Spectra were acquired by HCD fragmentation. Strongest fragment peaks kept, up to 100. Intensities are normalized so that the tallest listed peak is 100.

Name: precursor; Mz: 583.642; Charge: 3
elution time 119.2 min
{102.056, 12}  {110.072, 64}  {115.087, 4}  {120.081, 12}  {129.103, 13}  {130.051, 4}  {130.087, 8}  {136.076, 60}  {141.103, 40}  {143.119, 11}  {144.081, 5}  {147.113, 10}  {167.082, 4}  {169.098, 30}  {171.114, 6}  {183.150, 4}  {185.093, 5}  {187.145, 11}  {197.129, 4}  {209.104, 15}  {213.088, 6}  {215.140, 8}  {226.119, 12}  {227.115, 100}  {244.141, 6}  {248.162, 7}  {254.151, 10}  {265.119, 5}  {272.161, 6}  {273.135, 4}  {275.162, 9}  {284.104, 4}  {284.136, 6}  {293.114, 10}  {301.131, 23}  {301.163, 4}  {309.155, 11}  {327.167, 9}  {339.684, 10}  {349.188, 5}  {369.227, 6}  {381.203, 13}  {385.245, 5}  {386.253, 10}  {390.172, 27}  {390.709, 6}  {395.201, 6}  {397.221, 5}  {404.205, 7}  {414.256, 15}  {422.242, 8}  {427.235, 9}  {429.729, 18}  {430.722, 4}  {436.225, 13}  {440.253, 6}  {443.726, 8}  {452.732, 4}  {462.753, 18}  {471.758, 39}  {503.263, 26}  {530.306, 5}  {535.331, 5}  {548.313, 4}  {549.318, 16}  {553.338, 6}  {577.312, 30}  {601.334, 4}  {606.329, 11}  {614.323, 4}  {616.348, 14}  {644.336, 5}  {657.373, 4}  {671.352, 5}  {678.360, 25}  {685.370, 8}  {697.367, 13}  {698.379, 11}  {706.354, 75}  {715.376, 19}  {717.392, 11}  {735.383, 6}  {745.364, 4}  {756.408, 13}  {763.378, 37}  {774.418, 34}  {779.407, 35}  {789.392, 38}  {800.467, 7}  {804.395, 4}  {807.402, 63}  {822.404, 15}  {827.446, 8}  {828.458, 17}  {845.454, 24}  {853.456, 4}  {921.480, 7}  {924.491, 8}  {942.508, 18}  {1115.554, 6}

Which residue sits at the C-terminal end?
Alanine, i.e. A.

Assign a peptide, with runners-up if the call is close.
SRGIYETPAGTILYHA
Chance of being right: 0.99

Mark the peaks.
ion	m/z
E immonium	102.056
H immonium	110.072
Y immonium	136.076
internal-PA-CO	141.103
internal-GI-CO	143.119
internal-PA	169.098
internal-GI	171.114
internal-TI-CO	187.145
internal-TI-H2O	197.129
y2-H2O	209.104
internal-TI	215.140
internal-PAG	226.119
y2	227.115
b2	244.141
internal-GTI-H2O	254.151
internal-YE-CO	265.119
internal-GTI	272.161
internal-YH-CO	273.135
b3-NH3	284.136
internal-YE	293.114
internal-YH	301.131
b3	301.163
internal-TPAG	327.167
internal-GTIL	385.245
b7-H2O^2	395.201
b4-NH3	397.221
b7^2	404.205
internal-PAGTI	440.253
b8-H2O^2	443.726
b8^2	452.732
y9-H2O^2	462.753
y9^2	471.758
y4	503.263
a5	549.318
internal-PAGTIL	553.338
b5	577.312
y5	616.348
a6	678.360
b6	706.354
y6	717.392
y7-H2O	756.408
y7	774.418
a7	779.407
b7-H2O	789.392
b7	807.402
y8-H2O	827.446
y8	845.454
y9-H2O	924.491
y9	942.508
b11-H2O	1115.554